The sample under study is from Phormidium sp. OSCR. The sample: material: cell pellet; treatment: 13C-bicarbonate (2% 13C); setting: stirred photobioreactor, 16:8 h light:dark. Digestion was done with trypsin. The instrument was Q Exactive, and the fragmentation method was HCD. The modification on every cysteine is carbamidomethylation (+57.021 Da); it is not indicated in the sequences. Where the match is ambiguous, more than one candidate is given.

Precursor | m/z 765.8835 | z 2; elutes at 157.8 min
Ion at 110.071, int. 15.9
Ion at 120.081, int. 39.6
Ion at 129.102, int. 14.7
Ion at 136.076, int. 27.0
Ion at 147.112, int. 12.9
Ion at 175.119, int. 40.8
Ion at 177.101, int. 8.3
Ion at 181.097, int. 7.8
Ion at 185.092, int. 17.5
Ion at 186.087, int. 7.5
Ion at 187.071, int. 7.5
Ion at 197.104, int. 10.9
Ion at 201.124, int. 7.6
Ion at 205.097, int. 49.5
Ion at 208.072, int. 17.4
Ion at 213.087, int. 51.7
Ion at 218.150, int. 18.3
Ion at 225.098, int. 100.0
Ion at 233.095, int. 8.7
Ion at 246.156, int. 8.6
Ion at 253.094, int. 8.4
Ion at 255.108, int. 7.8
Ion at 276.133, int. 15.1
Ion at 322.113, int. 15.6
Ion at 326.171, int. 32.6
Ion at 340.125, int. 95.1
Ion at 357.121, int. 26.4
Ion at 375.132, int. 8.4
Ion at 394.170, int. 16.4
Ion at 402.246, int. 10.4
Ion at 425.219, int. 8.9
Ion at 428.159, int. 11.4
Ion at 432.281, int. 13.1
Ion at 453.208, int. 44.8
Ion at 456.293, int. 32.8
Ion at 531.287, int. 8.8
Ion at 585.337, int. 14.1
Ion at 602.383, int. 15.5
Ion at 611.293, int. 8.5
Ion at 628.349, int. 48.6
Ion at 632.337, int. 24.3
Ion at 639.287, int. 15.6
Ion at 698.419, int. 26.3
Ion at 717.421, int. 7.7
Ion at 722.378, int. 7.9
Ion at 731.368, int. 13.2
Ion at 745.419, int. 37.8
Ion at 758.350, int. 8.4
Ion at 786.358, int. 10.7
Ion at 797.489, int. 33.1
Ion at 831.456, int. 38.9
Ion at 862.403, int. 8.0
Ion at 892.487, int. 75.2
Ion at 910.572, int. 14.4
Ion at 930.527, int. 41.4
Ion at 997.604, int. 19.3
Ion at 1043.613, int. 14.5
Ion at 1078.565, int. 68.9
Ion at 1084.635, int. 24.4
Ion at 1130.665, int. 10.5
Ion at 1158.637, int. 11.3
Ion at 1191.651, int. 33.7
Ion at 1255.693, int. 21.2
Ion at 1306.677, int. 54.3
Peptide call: SHDLWFLTENIR
Confidence: 90%
Modified residues: none
Formula: C70H103N19O20
Mass error: -6.7 ppm
Explained intensity: 47%
Bonds covered: 10 of 11
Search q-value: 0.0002
Neutral mass: 1529.752 Da
Order not fixed by the main ion series: N10-I11
What each peak is: y1+ (175.119), y3+ (402.246), y4+ (531.287), y5+ (632.337), y6+ (745.419), y7+ (892.487), y8+ (1078.565), y9+ (1191.651), y10+ (1306.677), y11++ (722.378), b2+ (225.098), b3+ (340.125), b4+ (453.208), b5+ (639.287), b6+ (786.358), b3-H2O+ (322.113), a2+ (197.104), a5+ (611.293), internal HD (253.094), imm(H) (110.071), imm(F) (120.081)
Probably co-isolated: FGAPDIVNDGITIAK [z=2] - y1+ (147.112), b2+ (205.097), y2+ (218.150), b3+ (276.133), y4+ (432.281), y6+ (602.383), y8+ (831.456), y9+ (930.527), y10+ (1043.613), y11+ (1158.637), y12+ (1255.693)